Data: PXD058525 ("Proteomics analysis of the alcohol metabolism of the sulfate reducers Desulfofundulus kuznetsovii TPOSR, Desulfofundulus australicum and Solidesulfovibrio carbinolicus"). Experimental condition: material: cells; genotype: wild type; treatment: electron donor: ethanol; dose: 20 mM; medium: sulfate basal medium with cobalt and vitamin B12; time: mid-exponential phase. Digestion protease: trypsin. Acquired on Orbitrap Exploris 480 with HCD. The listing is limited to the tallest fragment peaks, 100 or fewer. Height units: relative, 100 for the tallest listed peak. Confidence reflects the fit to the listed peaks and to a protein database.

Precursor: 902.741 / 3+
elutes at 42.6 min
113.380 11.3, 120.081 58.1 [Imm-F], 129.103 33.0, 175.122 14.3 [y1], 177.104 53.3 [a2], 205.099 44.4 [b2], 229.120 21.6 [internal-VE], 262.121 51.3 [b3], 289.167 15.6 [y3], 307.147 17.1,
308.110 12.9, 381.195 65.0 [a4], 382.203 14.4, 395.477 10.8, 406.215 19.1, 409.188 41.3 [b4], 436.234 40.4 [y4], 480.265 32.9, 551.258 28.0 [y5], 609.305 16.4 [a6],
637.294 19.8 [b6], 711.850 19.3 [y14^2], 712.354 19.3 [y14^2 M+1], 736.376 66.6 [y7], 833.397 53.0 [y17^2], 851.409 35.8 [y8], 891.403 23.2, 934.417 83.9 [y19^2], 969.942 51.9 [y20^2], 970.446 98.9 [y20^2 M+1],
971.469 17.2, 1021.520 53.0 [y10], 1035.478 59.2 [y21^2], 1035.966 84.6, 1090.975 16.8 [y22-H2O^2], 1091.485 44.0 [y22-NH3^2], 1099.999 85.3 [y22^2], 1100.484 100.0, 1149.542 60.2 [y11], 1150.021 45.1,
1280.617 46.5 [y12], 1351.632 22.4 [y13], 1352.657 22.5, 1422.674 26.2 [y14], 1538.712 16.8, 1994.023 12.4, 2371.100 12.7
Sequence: GFGFVEMASDGADAAMQGLN[Deamidated]GKDFGGR (very strong, 99%)
Calculated monoisotopic mass: 2705.1850 Da
Matched intensity: 73%
Bonds covered: 19 of 26
Precursor neutral mass: 2705.201 Da